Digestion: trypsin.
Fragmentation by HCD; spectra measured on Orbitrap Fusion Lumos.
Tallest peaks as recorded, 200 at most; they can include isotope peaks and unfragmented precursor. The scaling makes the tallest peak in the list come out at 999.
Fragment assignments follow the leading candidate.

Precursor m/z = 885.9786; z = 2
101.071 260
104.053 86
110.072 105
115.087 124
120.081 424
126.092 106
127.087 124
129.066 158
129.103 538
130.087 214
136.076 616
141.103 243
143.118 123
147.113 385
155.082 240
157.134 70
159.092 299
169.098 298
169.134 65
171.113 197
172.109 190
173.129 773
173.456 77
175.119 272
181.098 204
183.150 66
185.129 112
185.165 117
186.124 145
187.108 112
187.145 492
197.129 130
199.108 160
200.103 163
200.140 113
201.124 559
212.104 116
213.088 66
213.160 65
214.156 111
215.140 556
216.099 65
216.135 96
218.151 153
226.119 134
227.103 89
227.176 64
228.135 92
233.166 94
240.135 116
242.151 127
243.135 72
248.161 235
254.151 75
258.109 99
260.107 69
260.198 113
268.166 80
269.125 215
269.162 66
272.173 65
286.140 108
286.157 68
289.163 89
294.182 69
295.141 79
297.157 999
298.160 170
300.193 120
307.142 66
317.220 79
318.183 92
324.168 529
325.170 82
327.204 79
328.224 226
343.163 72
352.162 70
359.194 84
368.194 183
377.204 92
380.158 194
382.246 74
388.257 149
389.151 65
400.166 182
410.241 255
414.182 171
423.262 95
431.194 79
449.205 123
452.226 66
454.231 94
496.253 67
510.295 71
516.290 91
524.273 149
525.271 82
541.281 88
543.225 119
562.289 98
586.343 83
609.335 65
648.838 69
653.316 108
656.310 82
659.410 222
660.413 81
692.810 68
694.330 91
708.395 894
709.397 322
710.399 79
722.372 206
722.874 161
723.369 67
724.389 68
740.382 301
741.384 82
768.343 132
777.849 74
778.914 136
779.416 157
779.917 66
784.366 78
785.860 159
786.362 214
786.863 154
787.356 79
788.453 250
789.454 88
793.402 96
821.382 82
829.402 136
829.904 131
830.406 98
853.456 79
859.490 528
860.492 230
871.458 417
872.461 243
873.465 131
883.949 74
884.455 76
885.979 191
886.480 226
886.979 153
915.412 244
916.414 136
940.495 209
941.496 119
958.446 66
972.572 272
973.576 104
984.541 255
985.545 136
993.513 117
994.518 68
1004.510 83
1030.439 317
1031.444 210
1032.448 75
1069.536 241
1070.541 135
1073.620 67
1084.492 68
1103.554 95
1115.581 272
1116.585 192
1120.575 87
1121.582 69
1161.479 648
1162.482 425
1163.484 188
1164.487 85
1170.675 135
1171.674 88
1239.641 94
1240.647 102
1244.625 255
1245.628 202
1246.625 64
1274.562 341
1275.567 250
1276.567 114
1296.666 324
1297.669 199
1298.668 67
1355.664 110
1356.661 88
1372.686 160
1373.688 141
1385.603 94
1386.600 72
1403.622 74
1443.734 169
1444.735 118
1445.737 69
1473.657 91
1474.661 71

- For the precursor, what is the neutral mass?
  Subtract 1.00728 from the m/z and multiply the result by 2: 1769.943 Da.

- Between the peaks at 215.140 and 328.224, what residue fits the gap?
  The difference is 113.084, which corresponds to leucine or isoleucine (L/I), residue mass 113.084.

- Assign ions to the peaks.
  b2+ 215.140
a2+ 187.145
imm F 120.081
y12+ 1296.666
y6+ 740.382
y1+ 175.119
y9+ 1069.536
precursor++ M+1 886.480
b3+ 328.224
y8+ 940.495
y13++ 722.372
y12+ M+1 1297.669
precursor++ 885.979
y13+ 1443.734
y13++ M+1 722.874
y14++ M+1 779.416
precursor++ M+2 886.979
y14++ 778.914
y9+ M+1 1070.541
b2-H2O+ 197.129
y8+ M+1 941.496
y13+ M+1 1444.735
imm H 110.072
y11+ M+1 1240.647
y11+ 1239.641
y4+ 516.290
y2+ 289.163
y6+ M+1 741.384
y7+ 853.456
y12++ 648.838
y13+ M+2 1445.737
y12+ M+2 1298.668
y13++ M+2 723.369
y14++ M+2 779.917

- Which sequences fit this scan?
  TLLFGGLESISHNINR (99%)
Probably co-isolated: GGPGMQEMLYPTSYIK [z=2] - y1+ 147.113, b3+ 212.104, y2+ 260.198, b4+ 269.125, b5+ 400.166, y3+ 423.262, y4+ 510.295, y6+ 708.395, y7+ 871.458, y8+ 984.541, y9+ 1115.581, y10+ 1244.625, y11+ 1372.686